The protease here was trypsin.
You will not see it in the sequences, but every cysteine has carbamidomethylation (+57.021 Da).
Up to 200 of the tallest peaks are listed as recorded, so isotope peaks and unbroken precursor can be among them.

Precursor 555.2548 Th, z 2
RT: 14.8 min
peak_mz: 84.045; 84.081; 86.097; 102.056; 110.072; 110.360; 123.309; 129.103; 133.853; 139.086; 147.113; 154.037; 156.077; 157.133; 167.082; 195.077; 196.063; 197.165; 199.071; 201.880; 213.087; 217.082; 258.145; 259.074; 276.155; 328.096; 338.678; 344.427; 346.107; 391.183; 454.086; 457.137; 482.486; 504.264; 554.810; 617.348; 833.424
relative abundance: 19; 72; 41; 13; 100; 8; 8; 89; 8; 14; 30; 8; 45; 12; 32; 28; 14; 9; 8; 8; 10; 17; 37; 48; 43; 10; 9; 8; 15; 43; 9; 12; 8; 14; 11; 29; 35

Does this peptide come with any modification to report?
Yes, the peptide has oxidation on M2.

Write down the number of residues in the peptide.
The peptide has 9 residues.

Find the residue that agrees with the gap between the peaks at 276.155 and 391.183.
Subtraction gives 115.028, which matches the residue mass of aspartate (D) (115.027).

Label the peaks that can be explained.
147.113: y1+, 276.155: y2+, 391.183: y3+, 504.264: y4+, 617.348: y5+, 833.424: y7+, 129.103: y1-H2O+, 258.145: y2-H2O+, 213.087: b2-CH4SO+, 259.074: b2-H2O+, 346.107: b3-H2O+, 102.056: a1+, 84.045: imm(E-H2O), 84.081: imm(K-NH3), 86.097: imm(L/I)

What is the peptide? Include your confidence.
  EM(ox)SELLDEK (firm)

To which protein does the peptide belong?
Flagellar protein FlgN (BB406_07585, A0A496H7I3, Helicobacter pylori), residues 73 to 81 (other genes whose proteins hold it: 24).

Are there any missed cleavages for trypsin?
It has none.

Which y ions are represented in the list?
y1, y2, y3, y4, y5 and y7.